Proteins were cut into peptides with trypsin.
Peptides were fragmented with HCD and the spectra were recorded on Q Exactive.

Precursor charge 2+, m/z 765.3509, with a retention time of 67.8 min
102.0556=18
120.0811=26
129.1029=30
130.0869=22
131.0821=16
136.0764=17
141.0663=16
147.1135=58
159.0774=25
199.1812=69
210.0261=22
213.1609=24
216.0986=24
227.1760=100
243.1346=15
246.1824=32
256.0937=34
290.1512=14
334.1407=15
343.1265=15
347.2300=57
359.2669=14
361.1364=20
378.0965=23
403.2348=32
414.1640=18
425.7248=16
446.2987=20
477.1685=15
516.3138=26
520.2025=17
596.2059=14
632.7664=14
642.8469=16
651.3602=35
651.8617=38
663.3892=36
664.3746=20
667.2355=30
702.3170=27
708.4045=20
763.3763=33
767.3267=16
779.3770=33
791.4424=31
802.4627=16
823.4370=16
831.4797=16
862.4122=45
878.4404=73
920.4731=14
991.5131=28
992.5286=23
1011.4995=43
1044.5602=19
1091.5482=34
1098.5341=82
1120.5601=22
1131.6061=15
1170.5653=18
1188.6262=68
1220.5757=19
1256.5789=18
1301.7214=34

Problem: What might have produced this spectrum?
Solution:
1. GTDSASGMDYWIVK, almost certain

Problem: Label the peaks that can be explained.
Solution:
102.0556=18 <none>
120.0811=26 <none>
129.1029=30 <y(1)-H2O>
130.0869=22 <y(1)-NH3>
131.0821=16 <a(2)>
136.0764=17 <immonium Y>
141.0663=16 <b(2)-H2O>
147.1135=58 <y(1)>
159.0774=25 <b(2)>
199.1812=69 <none>
210.0261=22 <none>
213.1609=24 <none>
216.0986=24 <int ASG>
227.1760=100 <none>
243.1346=15 <none>
246.1824=32 <y(2)>
256.0937=34 <b(3)-H2O>
290.1512=14 <none>
334.1407=15 <none>
343.1265=15 <b(4)-H2O>
347.2300=57 <none>
359.2669=14 <y(3)>
361.1364=20 <b(4)>
378.0965=23 <none>
403.2348=32 <none>
414.1640=18 <b(5)-H2O>
425.7248=16 <none>
446.2987=20 <none>
477.1685=15 <none>
516.3138=26 <none>
520.2025=17 <none>
596.2059=14 <none>
632.7664=14 <none>
642.8469=16 <none>
651.3602=35 <none>
651.8617=38 <none>
663.3892=36 <none>
664.3746=20 <none>
667.2355=30 <none>
702.3170=27 <none>
708.4045=20 <y(5)>
763.3763=33 <none>
767.3267=16 <none>
779.3770=33 <none>
791.4424=31 <none>
802.4627=16 <none>
823.4370=16 <y(6)>
831.4797=16 <none>
862.4122=45 <none>
878.4404=73 <none>
920.4731=14 <none>
991.5131=28 <none>
992.5286=23 <none>
1011.4995=43 <y(8)>
1044.5602=19 <none>
1091.5482=34 <none>
1098.5341=82 <y(9)>
1120.5601=22 <none>
1131.6061=15 <none>
1170.5653=18 <none>
1188.6262=68 <none>
1220.5757=19 <none>
1256.5789=18 <none>
1301.7214=34 <none>

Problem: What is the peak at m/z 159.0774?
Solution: Ion b(2) is the peak at m/z 159.0774: the first 2 residues (GT), charge 1+.

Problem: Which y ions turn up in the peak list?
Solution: y1, y2, y3, y5, y6, y8 and y9.